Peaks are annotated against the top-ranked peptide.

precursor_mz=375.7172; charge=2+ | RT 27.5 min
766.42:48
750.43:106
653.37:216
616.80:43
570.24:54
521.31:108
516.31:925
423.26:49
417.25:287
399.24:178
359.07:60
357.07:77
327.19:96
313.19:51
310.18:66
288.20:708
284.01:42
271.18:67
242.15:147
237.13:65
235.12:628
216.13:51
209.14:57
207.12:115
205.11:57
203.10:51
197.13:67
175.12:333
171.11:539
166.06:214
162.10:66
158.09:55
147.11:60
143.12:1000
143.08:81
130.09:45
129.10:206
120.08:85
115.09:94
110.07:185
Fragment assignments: 175.12 = y1 +R, 288.20 = y2 +I, 417.25 = y3 +E, 516.31 = y4 +V, 653.37 = y5 +H, 327.19 = y5++, 235.12 = b2 +PH, 158.09 = y1-NH3, 271.18 = y2-NH3, 399.24 = y3-H2O, 207.12 = a2, 750.43 = parent, 209.14 = int(HV-CO), 237.13 = int(HV), 110.07 = Imm-H
Peptide: PHVEIR
Est. probability: 0.98
Runners-up: none close
Mods: none; Precursor mass error: +1.9 ppm; Bond coverage: 5 of 5; Measured neutral mass: 749.420 Da; Residues whose order the peaks leave open: none

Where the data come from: The sample analysed here came from Homo sapiens. The enzyme used for digestion was trypsin. Fragmentation = HCD.